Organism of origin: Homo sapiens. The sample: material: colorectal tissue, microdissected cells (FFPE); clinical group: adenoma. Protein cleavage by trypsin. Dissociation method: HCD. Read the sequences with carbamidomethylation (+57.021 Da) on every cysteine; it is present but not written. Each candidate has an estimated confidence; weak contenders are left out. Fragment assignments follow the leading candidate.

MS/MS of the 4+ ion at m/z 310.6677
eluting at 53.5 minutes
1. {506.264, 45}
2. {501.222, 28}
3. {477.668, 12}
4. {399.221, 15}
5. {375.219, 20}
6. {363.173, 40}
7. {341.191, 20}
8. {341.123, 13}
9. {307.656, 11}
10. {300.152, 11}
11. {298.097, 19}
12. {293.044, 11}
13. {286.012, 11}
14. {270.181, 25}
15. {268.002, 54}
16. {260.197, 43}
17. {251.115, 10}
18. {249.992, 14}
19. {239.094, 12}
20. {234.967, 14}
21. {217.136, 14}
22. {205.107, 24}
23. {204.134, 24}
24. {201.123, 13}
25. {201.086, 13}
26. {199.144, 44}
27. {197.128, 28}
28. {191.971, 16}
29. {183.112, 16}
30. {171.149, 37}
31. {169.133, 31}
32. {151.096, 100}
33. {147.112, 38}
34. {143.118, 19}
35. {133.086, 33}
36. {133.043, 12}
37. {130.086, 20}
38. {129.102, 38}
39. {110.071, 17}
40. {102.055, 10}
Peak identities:
mz,ion
147.112,y1 +K
204.134,y2 +G
341.191,y3 +H
501.222,y4 +C
251.115,y4^2
307.656,y5^2 +I
199.144,b2 +VV
270.181,b3 +A
399.221,b4 +E
129.102,y1-H2O
130.086,y1-NH3
363.173,y6-NH3^2
171.149,a2
300.152,int(VAE)
102.055,immonium E
110.071,immonium H
133.043,immonium C(cam)
Best candidate: VVAEVQICHGK
Certainty: 0.99
Runners-up: none close
Modified residues: only the fixed ones | Molecular formula: C53H90N16O16S | Theoretical neutral mass: 1238.6441 Da | Mass error: -2.0 ppm | Matched intensity: 41% | Source protein: IgGFc-binding protein (FCGBP, Q9Y6R7) | Residues the ladder does not order: V5-Q6